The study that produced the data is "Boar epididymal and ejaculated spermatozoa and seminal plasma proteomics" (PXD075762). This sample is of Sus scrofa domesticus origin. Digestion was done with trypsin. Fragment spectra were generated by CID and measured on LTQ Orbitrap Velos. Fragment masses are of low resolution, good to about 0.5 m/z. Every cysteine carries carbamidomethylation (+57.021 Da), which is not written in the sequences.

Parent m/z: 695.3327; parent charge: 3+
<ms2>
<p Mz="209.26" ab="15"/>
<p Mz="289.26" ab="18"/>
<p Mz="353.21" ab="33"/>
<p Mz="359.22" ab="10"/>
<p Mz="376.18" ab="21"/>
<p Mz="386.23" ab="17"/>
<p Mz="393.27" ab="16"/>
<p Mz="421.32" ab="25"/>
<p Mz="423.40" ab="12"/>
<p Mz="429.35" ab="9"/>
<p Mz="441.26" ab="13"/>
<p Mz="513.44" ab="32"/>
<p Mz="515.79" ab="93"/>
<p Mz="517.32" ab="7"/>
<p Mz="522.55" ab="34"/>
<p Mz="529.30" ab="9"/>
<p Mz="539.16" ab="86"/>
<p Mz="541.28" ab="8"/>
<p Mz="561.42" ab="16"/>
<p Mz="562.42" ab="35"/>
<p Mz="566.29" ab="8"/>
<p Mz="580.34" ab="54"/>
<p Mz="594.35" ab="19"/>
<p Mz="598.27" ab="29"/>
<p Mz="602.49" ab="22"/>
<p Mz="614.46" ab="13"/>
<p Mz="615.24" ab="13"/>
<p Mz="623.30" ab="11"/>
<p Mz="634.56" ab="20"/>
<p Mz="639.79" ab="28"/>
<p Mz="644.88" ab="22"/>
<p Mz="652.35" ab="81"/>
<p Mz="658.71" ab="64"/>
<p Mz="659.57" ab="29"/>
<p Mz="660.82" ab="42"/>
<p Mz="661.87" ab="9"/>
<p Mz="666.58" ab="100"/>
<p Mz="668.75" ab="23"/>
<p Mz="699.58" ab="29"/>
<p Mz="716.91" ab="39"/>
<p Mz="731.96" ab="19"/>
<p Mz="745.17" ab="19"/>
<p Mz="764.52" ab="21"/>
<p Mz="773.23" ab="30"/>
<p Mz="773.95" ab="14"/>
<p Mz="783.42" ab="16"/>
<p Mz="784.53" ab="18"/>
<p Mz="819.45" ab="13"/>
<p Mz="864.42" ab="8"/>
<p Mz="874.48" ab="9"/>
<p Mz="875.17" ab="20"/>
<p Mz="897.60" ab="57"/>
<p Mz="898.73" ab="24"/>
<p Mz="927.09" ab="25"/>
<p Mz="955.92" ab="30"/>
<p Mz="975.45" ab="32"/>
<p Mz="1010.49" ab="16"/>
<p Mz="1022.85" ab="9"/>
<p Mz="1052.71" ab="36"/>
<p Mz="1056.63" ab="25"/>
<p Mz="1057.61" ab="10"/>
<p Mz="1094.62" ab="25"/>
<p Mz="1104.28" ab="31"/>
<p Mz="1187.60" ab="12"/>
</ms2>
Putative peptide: SSGGIDDIETVINMLYNSR
How sure: good, 90%
Theoretical neutral mass: 2082.9892 Da | Precursor error: -6.2 ppm | Share of listed intensity explained: 34% | Residues whose order the peaks leave open: S1-G3, I5-D6, D7-I8, N17-R19
Labelled peaks: y(3) +NSR 376.18, y(4) +Y 539.16, y(5) +L 652.35, y(6) +M 783.42, y(7) +N 897.60, y(8) +I 1010.49, y(13)^2 784.53, y(16)^2 +GID 927.09, b(4) 289.26, b(6) +ID 517.32, b(8) +DI 745.17, b(9) +E 874.48, b(10) +T 975.45, b(12) +VI 1187.60, b(12)^2 594.35, b(14)^2 +NM 716.91, b(15)^2 +L 773.23, y(3)-NH3 359.22, b(15)-H2O^2 764.52, y(17)^2 or b(18)^2 955.92